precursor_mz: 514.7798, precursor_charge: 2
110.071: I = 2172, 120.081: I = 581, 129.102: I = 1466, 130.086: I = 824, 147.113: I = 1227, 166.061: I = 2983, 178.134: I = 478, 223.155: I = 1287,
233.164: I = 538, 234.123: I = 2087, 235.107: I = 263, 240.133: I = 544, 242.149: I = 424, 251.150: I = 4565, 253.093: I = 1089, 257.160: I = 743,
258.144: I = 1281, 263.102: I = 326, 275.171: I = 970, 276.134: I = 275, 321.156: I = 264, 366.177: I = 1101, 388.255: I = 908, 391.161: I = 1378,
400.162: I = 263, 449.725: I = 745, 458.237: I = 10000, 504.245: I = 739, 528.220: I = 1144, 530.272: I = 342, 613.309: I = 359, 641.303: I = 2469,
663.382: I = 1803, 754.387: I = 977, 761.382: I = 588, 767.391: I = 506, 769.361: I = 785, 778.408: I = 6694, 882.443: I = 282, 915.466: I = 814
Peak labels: 147.11 -> y(1); 275.17 -> y(2); 388.26 -> y(3); 663.38 -> y(5); 778.41 -> y(6); 915.47 -> y(7); 458.24 -> y(7)^2; 251.15 -> b(2); 366.18 -> b(3); 641.30 -> b(5); 321.16 -> b(5)^2; 754.39 -> b(6); 882.44 -> b(7); 129.10 -> y(1)-18; 130.09 -> y(1)-17; 257.16 -> y(2)-18; 258.14 -> y(2)-17; 761.38 -> y(6)-17; 449.73 -> y(7)-17^2; 223.16 -> a(2); 613.31 -> a(5); 235.11 -> int(DF-28); 242.15 -> int(QL); 253.09 -> int(HD); 263.10 -> int(DF); 276.13 -> int(FQ); 391.16 -> int(DFQ); 400.16 -> int(HDF); 504.25 -> int(DFQL); 528.22 -> int(HDFQ); 110.07 -> immonium H; 120.08 -> immonium F
Ranked matches:
  IHDFQLQK 0.99
PTMs: none; Measured neutral mass: 1027.545 Da; Residues whose order the peaks leave open: F4-Q5

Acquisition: organism=Homo sapiens. The technique used to fragment the peptides was HCD.